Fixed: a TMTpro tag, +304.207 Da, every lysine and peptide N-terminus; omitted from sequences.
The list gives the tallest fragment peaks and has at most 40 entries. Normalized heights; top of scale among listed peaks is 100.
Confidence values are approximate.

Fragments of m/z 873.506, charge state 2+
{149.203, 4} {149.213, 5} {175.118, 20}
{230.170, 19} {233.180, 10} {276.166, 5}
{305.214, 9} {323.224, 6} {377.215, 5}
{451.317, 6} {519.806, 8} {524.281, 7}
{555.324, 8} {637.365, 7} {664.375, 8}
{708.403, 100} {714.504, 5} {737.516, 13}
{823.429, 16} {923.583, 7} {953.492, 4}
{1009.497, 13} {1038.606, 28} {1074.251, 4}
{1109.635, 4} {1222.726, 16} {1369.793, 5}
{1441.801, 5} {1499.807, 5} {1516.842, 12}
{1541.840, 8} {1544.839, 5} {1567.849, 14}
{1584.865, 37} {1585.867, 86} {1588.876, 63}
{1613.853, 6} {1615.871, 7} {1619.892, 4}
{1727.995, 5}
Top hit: KGEDALFTTR (confidence 99%)
Mods: only the fixed ones | Elemental formula: C65[13C]14H130N16[15N]4O23 | Monoisotopic mass: 1744.9969 Da | Share of listed intensity explained: 44% | Cleavages seen: 8 of 9 | Protein: Translocation protein SEC62 (Sec62, Q8BU14) | Residues: 66-75 | Species: Mus musculus | Precursor neutral mass: 1744.997 Da
Identified fragments:
y6+: 708.403
b4+: 1038.606
y1+: 175.118
b6+: 1222.726
y7+: 823.429
b1+: 737.516
y9+: 1009.497
intact tag: 305.214
b5++: 555.324
b3+: 923.583
y5+: 637.365
y4+: 524.281
y3+: 377.215
b7+: 1369.793
y2+: 276.166
b5+: 1109.635

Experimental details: Material from Mus musculus was analysed. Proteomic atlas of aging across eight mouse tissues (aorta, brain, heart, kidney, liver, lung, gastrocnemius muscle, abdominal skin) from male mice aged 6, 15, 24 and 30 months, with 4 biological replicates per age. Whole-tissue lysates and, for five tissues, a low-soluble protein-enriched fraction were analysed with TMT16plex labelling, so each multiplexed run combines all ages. The sample: strain: C57BL/6J; genotype: wild type; mixed in run: ages 6, 15, 24 and 30 months. The peptides come from proteins digested with trypsin. Instrument | Orbitrap Fusion Lumos.